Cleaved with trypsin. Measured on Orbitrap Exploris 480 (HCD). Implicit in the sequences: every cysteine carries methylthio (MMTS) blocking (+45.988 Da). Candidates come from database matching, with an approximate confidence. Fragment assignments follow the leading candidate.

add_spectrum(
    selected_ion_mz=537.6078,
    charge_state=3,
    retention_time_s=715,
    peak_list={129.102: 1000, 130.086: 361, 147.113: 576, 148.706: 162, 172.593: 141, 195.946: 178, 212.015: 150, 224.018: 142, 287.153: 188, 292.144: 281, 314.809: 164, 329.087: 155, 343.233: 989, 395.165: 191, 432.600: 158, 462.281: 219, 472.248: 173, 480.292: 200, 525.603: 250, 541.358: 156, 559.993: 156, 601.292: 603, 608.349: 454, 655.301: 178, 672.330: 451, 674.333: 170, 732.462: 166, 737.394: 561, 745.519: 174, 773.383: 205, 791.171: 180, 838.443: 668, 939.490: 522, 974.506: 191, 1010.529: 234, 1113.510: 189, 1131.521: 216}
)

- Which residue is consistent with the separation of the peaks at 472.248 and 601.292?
  Here the gap is 129.044, a match for glutamate (E) with its residue mass of 129.043.

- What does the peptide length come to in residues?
  Its length is 15 residues.

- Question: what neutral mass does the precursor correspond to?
  The calculation (m/z − 1.00728) × 3 returns 1609.802 Da.

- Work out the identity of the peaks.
  - y1 +K, 147.113
- y3 +PV, 343.233
- y4 +H, 480.292
- y5 +Q, 608.349
- y6 +E, 737.394
- y7 +T, 838.443
- y8 +T, 939.490
- y9 +A, 1010.529
- b5, 472.248
- b6 +E, 601.292
- b7 +A, 672.330
- b8 +T, 773.383
- b11 +TEQ, 1131.521
- y1-H2O, 129.102
- y1-NH3, 130.086
- y4-H2O, 462.281
- b6-H2O++, 292.144
- b7-NH3, 655.301
- b11-H2O, 1113.510
- int EQH, 395.165

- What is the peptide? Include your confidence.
  KAGQSEATTEQHPVK
Confidence: confident

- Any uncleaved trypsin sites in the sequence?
  Total missed: 1 (after K1).

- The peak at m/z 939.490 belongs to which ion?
  m/z 939.490 is identified as y8, representing the last 8 residues (TTEQHPVK), charge 1+.

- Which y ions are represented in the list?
  y1, y3, y4, y5, y6, y7, y8 and y9.